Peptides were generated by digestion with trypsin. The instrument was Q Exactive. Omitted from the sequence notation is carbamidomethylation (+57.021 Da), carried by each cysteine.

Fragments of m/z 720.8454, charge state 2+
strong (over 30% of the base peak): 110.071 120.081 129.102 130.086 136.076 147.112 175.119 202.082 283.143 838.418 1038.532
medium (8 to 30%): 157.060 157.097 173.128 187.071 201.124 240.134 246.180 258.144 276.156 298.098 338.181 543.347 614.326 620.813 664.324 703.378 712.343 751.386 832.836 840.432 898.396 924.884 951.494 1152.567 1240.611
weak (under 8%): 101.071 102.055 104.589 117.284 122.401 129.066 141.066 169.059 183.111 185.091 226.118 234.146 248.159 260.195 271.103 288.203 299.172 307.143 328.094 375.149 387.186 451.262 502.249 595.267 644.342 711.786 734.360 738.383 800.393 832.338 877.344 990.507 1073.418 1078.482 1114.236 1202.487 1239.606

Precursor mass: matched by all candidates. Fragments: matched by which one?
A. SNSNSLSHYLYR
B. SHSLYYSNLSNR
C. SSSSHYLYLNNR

A.

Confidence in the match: very strong, 99%
Fragment annotation: 110.071 = immonium H, 136.076 = immonium Y, 175.119 = y1, 202.082 = b2, 271.103 = b3-H2O, 338.181 = y2, 451.262 = y3, 614.326 = y4, 734.360 = y5-NH3, 751.386 = y5, 838.418 = y6, 951.494 = y7, 1038.532 = y8, 1152.567 = y9, 1239.606 = y10, 1240.611 = y10 isotope